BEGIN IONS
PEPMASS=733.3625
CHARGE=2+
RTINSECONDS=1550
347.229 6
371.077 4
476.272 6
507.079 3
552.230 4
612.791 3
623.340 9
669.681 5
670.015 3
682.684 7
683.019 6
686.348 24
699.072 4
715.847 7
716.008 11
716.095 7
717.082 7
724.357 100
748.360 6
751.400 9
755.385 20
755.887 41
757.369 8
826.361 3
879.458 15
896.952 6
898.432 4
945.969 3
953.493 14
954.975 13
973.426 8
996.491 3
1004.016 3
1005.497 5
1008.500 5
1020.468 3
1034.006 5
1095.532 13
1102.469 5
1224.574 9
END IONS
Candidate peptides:
1) QLESEQQFESLK 99%
Modifications: none
Chemical formula: C63H100N16O24
Matched intensity: 46%
Fragment matches: 347.23 = y3, 476.27 = y4, 612.79 = y10++, 623.34 = y5, 724.36 = precursor-H2O++, 751.40 = y6, 826.36 = b7-NH3, 879.46 = y7, 973.43 = b8-NH3, 1008.50 = y8, 1095.53 = y9, 1102.47 = b9-NH3, 1224.57 = y10

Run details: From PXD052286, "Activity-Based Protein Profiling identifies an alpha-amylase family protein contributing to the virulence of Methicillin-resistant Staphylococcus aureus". Organism(s): Staphylococcus aureus. Enzyme: trypsin. MS instrument: LTQ Orbitrap | fragmentation: CID.